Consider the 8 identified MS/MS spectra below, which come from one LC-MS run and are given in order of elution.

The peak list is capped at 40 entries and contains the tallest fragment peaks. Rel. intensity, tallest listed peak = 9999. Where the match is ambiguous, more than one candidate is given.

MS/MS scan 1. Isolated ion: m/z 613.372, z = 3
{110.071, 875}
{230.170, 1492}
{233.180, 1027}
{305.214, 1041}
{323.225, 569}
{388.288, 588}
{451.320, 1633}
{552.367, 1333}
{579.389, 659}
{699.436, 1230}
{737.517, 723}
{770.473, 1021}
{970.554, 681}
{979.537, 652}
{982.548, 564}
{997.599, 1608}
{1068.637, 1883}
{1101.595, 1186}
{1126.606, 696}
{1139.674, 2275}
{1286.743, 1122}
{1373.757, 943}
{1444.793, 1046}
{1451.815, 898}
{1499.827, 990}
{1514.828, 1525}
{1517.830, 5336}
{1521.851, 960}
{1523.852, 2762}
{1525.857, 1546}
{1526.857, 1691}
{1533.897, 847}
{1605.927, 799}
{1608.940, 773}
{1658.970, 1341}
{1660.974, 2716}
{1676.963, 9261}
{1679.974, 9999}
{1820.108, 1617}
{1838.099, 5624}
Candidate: [+304.2071]-K[+304.2071]MEAAFTK[+304.2071]
Chance of being right: 0.99
Organism: Rattus norvegicus
Neutral mass: 1837.094 Da
Assigned peaks: y1 = 451.320, y2 = 552.367, y3 = 699.436, y4 = 770.473, y6 = 970.554, y7 = 1101.595, b1 = 737.517, b3 = 997.599, b4 = 1068.637, b5 = 1139.674, b6 = 1286.743, p = 1838.099, intact tag = 305.214

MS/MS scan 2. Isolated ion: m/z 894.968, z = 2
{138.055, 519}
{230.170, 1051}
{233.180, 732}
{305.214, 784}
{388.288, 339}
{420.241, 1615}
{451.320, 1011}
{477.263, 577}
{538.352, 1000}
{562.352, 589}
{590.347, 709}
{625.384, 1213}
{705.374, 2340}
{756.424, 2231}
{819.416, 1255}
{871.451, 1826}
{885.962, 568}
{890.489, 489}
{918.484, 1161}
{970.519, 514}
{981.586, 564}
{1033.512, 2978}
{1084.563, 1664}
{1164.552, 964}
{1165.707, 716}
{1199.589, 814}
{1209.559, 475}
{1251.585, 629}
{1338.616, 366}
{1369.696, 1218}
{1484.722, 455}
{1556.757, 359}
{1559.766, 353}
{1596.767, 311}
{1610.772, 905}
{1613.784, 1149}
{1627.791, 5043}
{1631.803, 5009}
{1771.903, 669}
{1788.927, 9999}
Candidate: [+304.2071]-DGIDNVDMSSK[+304.2071]
Chance of being right: 0.99
Neutral mass: 1787.921 Da
Assigned peaks: y1 = 451.320, y2 = 538.352, y3 = 625.384, y4 = 756.424, y5 = 871.451, y6 = 970.519, y7 = 1084.563, y8 = 1199.589, y10 = 1369.696, b1 = 420.241, b2 = 477.263, b3 = 590.347, b4 = 705.374, b5 = 819.416, b6 = 918.484, b7 = 1033.512, b8 = 1164.552, b9 = 1251.585, b10 = 1338.616, a3 = 562.352, a6 = 890.489, p-18(2+) = 885.962, p = 1788.927, intact tag = 305.214

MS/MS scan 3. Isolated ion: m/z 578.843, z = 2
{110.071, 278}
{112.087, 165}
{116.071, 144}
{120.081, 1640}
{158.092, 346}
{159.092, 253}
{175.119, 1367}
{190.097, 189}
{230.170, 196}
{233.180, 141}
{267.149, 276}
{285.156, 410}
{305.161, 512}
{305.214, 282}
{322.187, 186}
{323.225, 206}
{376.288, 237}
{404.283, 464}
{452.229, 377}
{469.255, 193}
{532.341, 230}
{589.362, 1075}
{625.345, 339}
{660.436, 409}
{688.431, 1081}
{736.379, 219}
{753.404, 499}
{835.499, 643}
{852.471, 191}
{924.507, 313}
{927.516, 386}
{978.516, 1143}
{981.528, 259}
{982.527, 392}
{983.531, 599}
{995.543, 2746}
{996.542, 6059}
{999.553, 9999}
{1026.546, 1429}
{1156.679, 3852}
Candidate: [+304.2071]-VQGVFFR
Chance of being right: 0.99
Organism: Rattus norvegicus
Neutral mass: 1155.671 Da
Assigned peaks: y1 = 175.119, y2 = 322.187, y3 = 469.255, y5 = 625.345, y6 = 753.404, b1 = 404.283, b2 = 532.341, b3 = 589.362, b4 = 688.431, b5 = 835.499, y1-17 = 158.092, y2-17 = 305.161, y3-17 = 452.229, y6-17 = 736.379, a1 = 376.288, a4 = 660.436, p = 1156.679, QGV internal = 285.156, imm R-17 = 112.087, imm F = 120.081, intact tag = 305.214

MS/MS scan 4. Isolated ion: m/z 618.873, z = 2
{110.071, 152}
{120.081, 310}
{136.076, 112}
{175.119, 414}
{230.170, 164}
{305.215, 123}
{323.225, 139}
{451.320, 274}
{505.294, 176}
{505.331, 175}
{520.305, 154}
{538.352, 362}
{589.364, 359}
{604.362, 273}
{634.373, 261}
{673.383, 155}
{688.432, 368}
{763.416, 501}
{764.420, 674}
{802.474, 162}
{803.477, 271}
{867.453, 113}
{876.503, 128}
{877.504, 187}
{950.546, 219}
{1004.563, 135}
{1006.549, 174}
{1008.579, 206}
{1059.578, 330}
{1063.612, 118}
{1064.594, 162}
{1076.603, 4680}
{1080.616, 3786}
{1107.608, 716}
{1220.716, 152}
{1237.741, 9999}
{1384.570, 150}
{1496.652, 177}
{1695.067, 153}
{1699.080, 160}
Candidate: [+304.2071]-GNLVNFLR
Chance of being right: 0.90
Organism: Rattus norvegicus
Neutral mass: 1235.731 Da
Assigned peaks: y1 = 175.119, b3 = 589.364, b4 = 688.432, b5 = 802.474, imm F = 120.081, intact tag = 305.215

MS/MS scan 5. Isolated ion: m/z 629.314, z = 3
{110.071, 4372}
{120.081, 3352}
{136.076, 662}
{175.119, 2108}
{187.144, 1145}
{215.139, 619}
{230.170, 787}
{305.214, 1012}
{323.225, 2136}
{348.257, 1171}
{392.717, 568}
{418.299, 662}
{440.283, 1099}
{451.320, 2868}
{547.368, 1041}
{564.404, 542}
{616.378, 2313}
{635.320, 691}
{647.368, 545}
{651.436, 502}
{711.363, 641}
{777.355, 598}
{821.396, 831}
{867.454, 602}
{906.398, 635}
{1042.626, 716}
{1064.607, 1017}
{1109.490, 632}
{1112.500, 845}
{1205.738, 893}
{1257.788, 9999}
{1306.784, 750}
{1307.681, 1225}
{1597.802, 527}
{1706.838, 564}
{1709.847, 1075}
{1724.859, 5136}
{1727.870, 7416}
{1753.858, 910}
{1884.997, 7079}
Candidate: [+304.2071]-FDSVNLEEAC[+57.0215]LER
Chance of being right: 0.90
Neutral mass: 1884.920 Da
Assigned peaks: y1 = 175.119, y6 = 777.355, y7 = 906.398, b5 = 867.454, imm F = 120.081, intact tag = 305.214

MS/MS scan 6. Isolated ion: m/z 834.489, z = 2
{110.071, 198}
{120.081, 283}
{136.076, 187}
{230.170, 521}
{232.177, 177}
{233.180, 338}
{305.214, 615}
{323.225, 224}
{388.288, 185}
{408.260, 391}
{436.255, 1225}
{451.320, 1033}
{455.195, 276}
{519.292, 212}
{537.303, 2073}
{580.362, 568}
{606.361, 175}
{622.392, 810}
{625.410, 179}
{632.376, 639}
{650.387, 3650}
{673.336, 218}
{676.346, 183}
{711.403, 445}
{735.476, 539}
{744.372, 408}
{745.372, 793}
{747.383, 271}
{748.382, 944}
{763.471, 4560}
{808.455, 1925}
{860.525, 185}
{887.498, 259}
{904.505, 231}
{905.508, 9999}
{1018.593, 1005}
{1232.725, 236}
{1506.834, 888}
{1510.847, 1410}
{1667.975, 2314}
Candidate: [+304.2071]-MTILPPMEK[+304.2071]
Chance of being right: 0.99
Neutral mass: 1666.963 Da
Assigned peaks: y1 = 451.320, y2 = 580.362, y3 = 711.403, y4 = 808.455, y5 = 905.508, y6 = 1018.593, y8 = 1232.725, b1 = 436.255, b2 = 537.303, b3 = 650.387, b4 = 763.471, b5 = 860.525, y5-18 = 887.498, b2-18 = 519.292, b3-18 = 632.376, a1 = 408.260, a3 = 622.392, a4 = 735.476, p = 1667.975, PPME internal = 455.195, intact tag = 305.214

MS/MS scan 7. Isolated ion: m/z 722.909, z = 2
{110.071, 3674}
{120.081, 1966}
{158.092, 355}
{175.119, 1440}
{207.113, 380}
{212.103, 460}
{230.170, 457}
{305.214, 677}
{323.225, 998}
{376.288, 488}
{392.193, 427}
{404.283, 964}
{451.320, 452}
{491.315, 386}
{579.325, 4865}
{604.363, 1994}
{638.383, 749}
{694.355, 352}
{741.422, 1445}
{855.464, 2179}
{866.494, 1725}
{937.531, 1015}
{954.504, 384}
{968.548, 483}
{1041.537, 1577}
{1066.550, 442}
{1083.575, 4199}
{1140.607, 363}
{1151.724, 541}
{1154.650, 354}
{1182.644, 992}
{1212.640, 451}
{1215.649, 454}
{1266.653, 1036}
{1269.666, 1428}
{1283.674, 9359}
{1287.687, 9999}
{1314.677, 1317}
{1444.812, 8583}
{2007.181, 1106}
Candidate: [+304.2071]-VSFLDAVSFR
Chance of being right: 0.99
Organism: Rattus norvegicus
Neutral mass: 1443.803 Da
Assigned peaks: y1 = 175.119, y5 = 579.325, y6 = 694.355, y8 = 954.504, y9 = 1041.537, b1 = 404.283, b2 = 491.315, b3 = 638.383, b5 = 866.494, b6 = 937.531, y1-17 = 158.092, y3-17 = 392.193, a1 = 376.288, p = 1444.812, imm F = 120.081, intact tag = 305.214

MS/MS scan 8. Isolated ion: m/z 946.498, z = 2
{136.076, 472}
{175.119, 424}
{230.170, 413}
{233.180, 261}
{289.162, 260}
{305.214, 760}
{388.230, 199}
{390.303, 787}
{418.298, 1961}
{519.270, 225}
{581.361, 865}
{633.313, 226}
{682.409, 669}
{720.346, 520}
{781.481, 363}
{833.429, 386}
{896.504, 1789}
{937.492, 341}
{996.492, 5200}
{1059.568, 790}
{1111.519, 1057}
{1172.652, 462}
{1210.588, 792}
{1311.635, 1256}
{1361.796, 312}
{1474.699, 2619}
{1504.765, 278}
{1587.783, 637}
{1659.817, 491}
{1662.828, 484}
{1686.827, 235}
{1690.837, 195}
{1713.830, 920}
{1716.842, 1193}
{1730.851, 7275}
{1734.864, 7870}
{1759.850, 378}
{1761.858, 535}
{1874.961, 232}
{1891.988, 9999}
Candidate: [+304.2071]-LYTVDYLSNMVGGR
Chance of being right: 0.99
Organism: Rattus norvegicus
Neutral mass: 1890.981 Da
Assigned peaks: y1 = 175.119, y3 = 289.162, y4 = 388.230, y5 = 519.270, y6 = 633.313, y7 = 720.346, y8 = 833.429, y9 = 996.492, y10 = 1111.519, y11 = 1210.588, y12 = 1311.635, y13 = 1474.699, b1 = 418.298, b2 = 581.361, b3 = 682.409, b4 = 781.481, b5 = 896.504, b6 = 1059.568, b7 = 1172.652, b10 = 1504.765, a1 = 390.303, p-18(2+) = 937.492, p = 1891.988, imm Y = 136.076, intact tag = 305.214

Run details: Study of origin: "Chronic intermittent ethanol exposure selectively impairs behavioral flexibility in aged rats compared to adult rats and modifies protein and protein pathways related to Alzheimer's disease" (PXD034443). The sample was sourced from Rattus norvegicus. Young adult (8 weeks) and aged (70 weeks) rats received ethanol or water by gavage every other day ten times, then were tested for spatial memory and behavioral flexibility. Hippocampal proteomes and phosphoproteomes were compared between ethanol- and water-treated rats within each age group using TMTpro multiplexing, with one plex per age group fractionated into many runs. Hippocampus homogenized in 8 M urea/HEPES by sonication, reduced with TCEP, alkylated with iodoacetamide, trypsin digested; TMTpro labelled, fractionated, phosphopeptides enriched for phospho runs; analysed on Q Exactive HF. The enzyme used for digestion was trypsin. Spectra from Q Exactive HF.